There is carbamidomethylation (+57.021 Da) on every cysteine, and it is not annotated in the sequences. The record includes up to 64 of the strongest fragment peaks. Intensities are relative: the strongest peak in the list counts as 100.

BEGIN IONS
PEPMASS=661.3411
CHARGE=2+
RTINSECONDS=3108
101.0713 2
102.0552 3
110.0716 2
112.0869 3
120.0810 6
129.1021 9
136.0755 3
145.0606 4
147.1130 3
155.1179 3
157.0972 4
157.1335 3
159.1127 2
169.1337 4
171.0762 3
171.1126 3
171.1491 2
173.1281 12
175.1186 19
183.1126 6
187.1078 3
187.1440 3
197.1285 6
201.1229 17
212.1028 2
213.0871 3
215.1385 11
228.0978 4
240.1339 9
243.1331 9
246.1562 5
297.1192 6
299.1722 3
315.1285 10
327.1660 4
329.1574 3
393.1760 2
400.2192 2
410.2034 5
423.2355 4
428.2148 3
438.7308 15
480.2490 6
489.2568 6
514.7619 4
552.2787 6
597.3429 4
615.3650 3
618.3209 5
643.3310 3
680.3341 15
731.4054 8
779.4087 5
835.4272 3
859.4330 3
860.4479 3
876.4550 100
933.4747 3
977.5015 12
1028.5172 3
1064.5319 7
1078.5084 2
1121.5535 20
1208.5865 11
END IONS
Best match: LSGSTPVQETFR, 0.99
Mass error: +0.2 ppm; Explained intensity: 67%; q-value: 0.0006; Protein: Transmembrane protease serine 9 (TMPRSS9, A0A2B4SA38); Organism: Stylophora pistillata; Neutral mass: 1320.668 Da; Termini: one end was not made by the enzyme; Order not fixed by the main ion series: T10-F11
Peak labels: 175.1186 = y1; 423.2355 = y3; 552.2787 = y4; 680.3341 = y5; 779.4087 = y6; 876.4550 = y7; 438.7308 = y7^2; 977.5015 = y8; 489.2568 = y8^2; 1064.5319 = y9; 1121.5535 = y10; 1208.5865 = y11; 201.1229 = b2; 859.4330 = y7-NH3; 480.2490 = y8-H2O^2; 183.1126 = b2-H2O; 240.1339 = b3-H2O; 327.1660 = b4-H2O; 428.2148 = b5-H2O; 173.1281 = a2; 145.0606 = int SG; 169.1337 = int PV-CO; 197.1285 = int PV; 101.0713 = imm(Q); 102.0552 = imm(E); 112.0869 = imm(R-NH3); 120.0810 = imm(F)

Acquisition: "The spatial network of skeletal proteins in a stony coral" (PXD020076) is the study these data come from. Taxon: Stylophora pistillata. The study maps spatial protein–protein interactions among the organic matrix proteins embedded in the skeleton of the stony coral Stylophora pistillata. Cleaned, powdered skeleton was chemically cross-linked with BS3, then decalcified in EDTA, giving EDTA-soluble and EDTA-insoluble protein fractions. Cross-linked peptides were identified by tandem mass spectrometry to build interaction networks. Sample details: material: skeleton (cleaned skeletal powder); treatment: BS3 cross-linking; extract: EDTA-insoluble skeletal organic matrix. The proteins underwent trypsin digestion. The spectra were recorded on Q Exactive HF.